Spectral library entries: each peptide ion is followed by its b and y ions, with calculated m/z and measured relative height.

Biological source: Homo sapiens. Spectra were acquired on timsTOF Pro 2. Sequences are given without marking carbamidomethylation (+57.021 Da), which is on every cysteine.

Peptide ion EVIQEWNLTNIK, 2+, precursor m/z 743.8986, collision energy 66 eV
[229.118, 70%] <b2>
[260.197, 73%] <y2>
[342.202, 16%] <b3>
[374.240, 24%] <y3>
[470.261, 22%] <b4>
[475.287, 100%] <y4>
[588.372, 66%] <y5>
[599.304, 16%] <b5>
[702.414, 63%] <y6>
[785.383, 3%] <b6>
[888.494, 53%] <y7>
[899.426, 16%] <b7>
[1012.510, 10%] <b8>
[1017.536, 61%] <y8>
[1113.557, 5%] <b9>
[1145.595, 53%] <y9>
[1258.679, 32%] <y10>

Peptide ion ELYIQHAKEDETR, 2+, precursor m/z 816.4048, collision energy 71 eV
[405.209, 87%] <y3>
[406.197, 17%] <b3>
[519.281, 57%] <b4>
[520.236, 100%] <y4>
[777.374, 54%] <y6>
[848.411, 38%] <y7>
[985.470, 41%] <y8>
[1389.676, 86%] <y11>

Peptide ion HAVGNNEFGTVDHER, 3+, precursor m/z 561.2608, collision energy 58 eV
[175.119, 14%] <y1>
[209.103, 69%] <b2>
[221.114, 18%] <y3^2>
[240.122, 4%] <b5^2>
[278.627, 9%] <y4^2>
[297.143, 4%] <b6^2>
[304.162, 16%] <y2>
[308.172, 30%] <b3>
[328.162, 7%] <y5^2>
[365.193, 30%] <b4>
[378.685, 7%] <y6^2>
[407.196, 6%] <y7^2>
[435.199, 6%] <b8^2>
[441.220, 100%] <y3>
[479.236, 42%] <b5>
[514.233, 4%] <b10^2>
[545.252, 6%] <y9^2>
[556.247, 23%] <y4>
[593.279, 54%] <b6>
[602.273, 3%] <y10^2>
[621.281, 1%] <b12^2>
[655.316, 32%] <y5>
[659.295, 5%] <y11^2>
[722.322, 7%] <b7>
[737.339, 2%] <y13^2>
[754.332, 5%] <b14^2>
[756.363, 19%] <y6>
[813.385, 53%] <y7>
[869.390, 5%] <b8>
[926.411, 4%] <b9>
[960.453, 43%] <y8>
[1089.496, 2%] <y9>
[1203.539, 4%] <y10>
[1317.582, 2%] <y11>
[1374.603, 2%] <y12>

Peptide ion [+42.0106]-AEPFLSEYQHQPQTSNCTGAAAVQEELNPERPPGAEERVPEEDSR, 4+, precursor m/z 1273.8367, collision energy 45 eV
[175.119, 36%] <y1>
[262.151, 48%] <y2>
[340.150, 54%] <b3>
[377.178, 59%] <y3>
[487.219, 35%] <b4>
[506.221, 50%] <y4>
[558.768, 100%] <y9^2>
[600.303, 52%] <b5>
[623.289, 35%] <y10^2>
[687.318, 60%] <y12^2>
[687.335, 39%] <b6>
[732.316, 19%] <y6>
[784.371, 65%] <y14^2>
[799.368, 37%] <b13^2>
[893.408, 43%] <b15^2>
[975.469, 60%] <y17^2>
[1030.444, 41%] <b17^2>
[1116.528, 21%] <y9>
[1244.558, 8%] <b10>
[1245.571, 52%] <y10>
[1265.569, 51%] <b23^2>
[1316.608, 22%] <y11>
[1331.639, 34%] <y23^2>
[1367.157, 38%] <y24^2>
[1372.617, 52%] <b11>
[1373.629, 74%] <y12>
[1402.676, 18%] <y25^2>
[1466.705, 65%] <y27^2>
[1469.670, 59%] <b12>
[1470.682, 29%] <y13>
[1517.229, 40%] <y28^2>
[1597.244, 40%] <y29^2>
[1597.728, 43%] <b13>
[1654.266, 30%] <y30^2>
[1698.776, 16%] <b14>
[1763.302, 29%] <b31^2>
[1860.861, 23%] <y34^2>
[1899.851, 18%] <b16>

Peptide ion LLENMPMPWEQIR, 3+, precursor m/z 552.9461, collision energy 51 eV
[175.119, 32%] <y1>
[416.262, 38%] <y3>
[470.261, 21%] <b4>
[545.304, 100%] <y4>
[601.301, 57%] <b5>
[731.383, 58%] <y5>
[828.436, 85%] <y6>
[959.477, 44%] <y7>
[1056.530, 43%] <y8>

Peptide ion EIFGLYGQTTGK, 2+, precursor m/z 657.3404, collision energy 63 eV
[204.134, 58%] <y2>
[243.134, 65%] <b2>
[305.182, 36%] <y3>
[390.202, 42%] <b3>
[406.230, 100%] <y4>
[447.224, 24%] <b4>
[534.288, 39%] <y5>
[591.310, 82%] <y6>
[754.373, 61%] <y7>
[780.393, 25%] <b7>
[867.457, 26%] <y8>
[908.451, 8%] <b8>
[924.479, 83%] <y9>
[1071.547, 47%] <y10>

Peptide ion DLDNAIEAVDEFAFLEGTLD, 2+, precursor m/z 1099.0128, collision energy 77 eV
[247.129, 75%] <y2>
[344.145, 83%] <b3>
[405.198, 34%] <y4>
[458.188, 75%] <b4>
[529.225, 45%] <b5>
[534.241, 49%] <y5>
[771.352, 15%] <b7>
[794.393, 14%] <y7>
[842.389, 100%] <b8>
[1332.595, 28%] <b12>
[1355.637, 13%] <y12>
[1403.633, 76%] <b13>

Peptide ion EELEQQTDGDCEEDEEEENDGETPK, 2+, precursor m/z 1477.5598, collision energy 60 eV
[372.177, 100%] <b3>
[646.304, 13%] <y6>
[889.390, 46%] <y8>
[1018.432, 63%] <y9>
[1147.475, 71%] <y10>
[1276.518, 60%] <y11>
[1305.490, 16%] <b11>
[1391.544, 14%] <y12>
[1809.660, 40%] <y15>
[1981.709, 37%] <y17>

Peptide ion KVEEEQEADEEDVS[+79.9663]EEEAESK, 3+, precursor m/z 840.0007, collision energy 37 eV
[147.113, 100%] <y1>
[228.171, 11%] <b2>
[234.145, 87%] <y2>
[357.213, 6%] <b3>
[363.187, 13%] <y3>
[372.182, 8%] <b6^2>
[411.180, 9%] <y7^2>
[434.225, 31%] <y4>
[436.703, 1%] <b7^2>
[472.222, 6%] <b8^2>
[486.256, 19%] <b4>
[529.735, 6%] <b9^2>
[544.213, 7%] <y9^2>
[563.267, 40%] <y5>
[594.257, 9%] <b10^2>
[615.298, 6%] <b5>
[666.248, 5%] <y11^2>
[692.310, 15%] <y6>
[716.292, 6%] <b12^2>
[730.769, 4%] <y12^2>
[743.357, 19%] <b6>
[821.352, 11%] <y7>
[849.325, 5%] <b14^2>
[872.400, 12%] <b7>
[888.323, 5%] <y15^2>
[943.437, 12%] <b8>
[952.352, 4%] <y16^2>
[988.351, 8%] <y8>
[1058.464, 30%] <b9>
[1087.419, 2%] <y9>
[1186.445, 5%] <b20^2>
[1187.506, 19%] <b10>
[1202.446, 1%] <y10>
[1316.549, 4%] <b11>
[1431.576, 3%] <b12>
[1460.531, 4%] <y12>
[1530.644, 1%] <b13>
[1646.595, 2%] <y14>

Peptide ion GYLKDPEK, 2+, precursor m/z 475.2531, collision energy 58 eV
[221.092, 91%] <b2>
[276.155, 47%] <y2>
[373.208, 100%] <y3>
[488.235, 87%] <y4>
[577.298, 63%] <b5>
[674.351, 63%] <b6>